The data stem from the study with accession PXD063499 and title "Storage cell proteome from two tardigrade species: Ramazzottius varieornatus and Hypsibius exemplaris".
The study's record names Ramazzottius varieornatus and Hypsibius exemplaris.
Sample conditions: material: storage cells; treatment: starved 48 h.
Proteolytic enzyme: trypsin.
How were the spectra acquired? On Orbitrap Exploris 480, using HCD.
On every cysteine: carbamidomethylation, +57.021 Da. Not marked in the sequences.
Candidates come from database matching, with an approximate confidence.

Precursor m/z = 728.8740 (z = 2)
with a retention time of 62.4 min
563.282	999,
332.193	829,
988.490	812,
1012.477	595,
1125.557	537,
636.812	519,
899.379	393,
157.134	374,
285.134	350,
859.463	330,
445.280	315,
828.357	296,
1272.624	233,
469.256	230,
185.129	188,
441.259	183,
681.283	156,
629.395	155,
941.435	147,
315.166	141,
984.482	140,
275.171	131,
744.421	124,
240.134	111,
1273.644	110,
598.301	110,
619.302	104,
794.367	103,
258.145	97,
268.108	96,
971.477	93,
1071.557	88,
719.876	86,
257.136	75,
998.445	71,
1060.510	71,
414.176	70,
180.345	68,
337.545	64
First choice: AIFHEDDALIGQK (high)
PTMs: none
Calculated monoisotopic mass: 1455.7358 Da
Precursor error: -1.6 ppm
Bonds covered: 10 of 12
Source protein: Triosephosphate isomerase (RvY_15542-1, A0A1D1VWH4)
Location: 101-113
Neutral mass: 1455.733 Da
Stretches of unproven order: A1-I2, Q12-K13
Fragment ions: a2 at 157.134; b2 at 185.129; y2-NH3 at 258.145; y2 at 275.171; int. FH at 285.134; y3-NH3 at 315.166; b3 at 332.193; int. FHE at 414.176; a4 at 441.259; y4 at 445.280; b4 at 469.256; b10^2 at 563.282; b5 at 598.301; y6 at 629.395; y11^2 at 636.812; parent-H2O^2 at 719.876; y7 at 744.421; b7 at 828.357; y8 at 859.463; b8 at 899.379; y9-NH3 at 971.477; a9 at 984.482; y9 at 988.490; b9 at 1012.477; b10 at 1125.557; y11 at 1272.624